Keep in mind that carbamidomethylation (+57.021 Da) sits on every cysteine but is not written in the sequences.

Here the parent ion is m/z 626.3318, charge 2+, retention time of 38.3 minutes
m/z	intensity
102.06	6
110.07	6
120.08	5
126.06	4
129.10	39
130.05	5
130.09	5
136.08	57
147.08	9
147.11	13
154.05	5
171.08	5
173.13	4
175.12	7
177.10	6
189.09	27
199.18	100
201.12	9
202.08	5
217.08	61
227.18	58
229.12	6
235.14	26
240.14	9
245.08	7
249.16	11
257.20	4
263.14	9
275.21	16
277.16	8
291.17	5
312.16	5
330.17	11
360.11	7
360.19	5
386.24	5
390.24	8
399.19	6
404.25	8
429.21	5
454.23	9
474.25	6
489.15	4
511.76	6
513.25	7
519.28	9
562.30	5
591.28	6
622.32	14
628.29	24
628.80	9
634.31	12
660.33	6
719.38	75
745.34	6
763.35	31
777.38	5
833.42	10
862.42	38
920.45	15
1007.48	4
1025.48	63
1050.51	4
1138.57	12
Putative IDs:
1) ILYVEDDEKK (secure, 99%)
Mods: none
Calculated mass: 1250.6394 Da
Precursor mass error: +7.7 ppm
Intensity explained: 60%
Cleavages seen: 9 of 9
From protein: ATP-dependent RNA helicase DED1 (DED1, Q5A4E2)
Residues: 422-431
Protein's organism: Candida albicans
Measured neutral mass: 1250.649 Da
Assignments:
199.18 → a2
1025.48 → y8
227.18 → b2
136.08 → Y immonium
129.10 → y1-H2O
862.42 → y7
763.35 → y6
235.14 → internal-YV-CO
275.21 → y2
147.11 → y1
634.31 → y5
1138.57 → y9
249.16 → internal-LY-CO
519.28 → y4
201.12 → internal-VE-CO
263.14 → internal-YV
390.24 → b3
404.25 → y3
277.16 → internal-LY
245.08 → internal-ED
513.25 → y8++
360.11 → internal-EDD
229.12 → internal-VE
102.06 → E immonium
745.34 → y6-H2O
386.24 → y3-H2O
130.09 → y1-NH3
489.15 → internal-EDDE
257.20 → y2-H2O
1007.48 → y8-H2O
Likely also present: SELSNPPAYGSK (2+), giving b2 217.08, y3 291.17, b3 330.17, y4 454.23, y6 622.32, b6 628.29, y7 719.38, y8 833.42, y9 920.45

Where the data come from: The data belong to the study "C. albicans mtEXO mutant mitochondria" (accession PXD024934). Taxon: Candida albicans. Conditions of this sample: material: isolated mitochondria; extract: FASP trypsin digest. The proteins were cleaved with trypsin. The fragmentation method was HCD, and the measurements were made on LTQ Orbitrap Elite.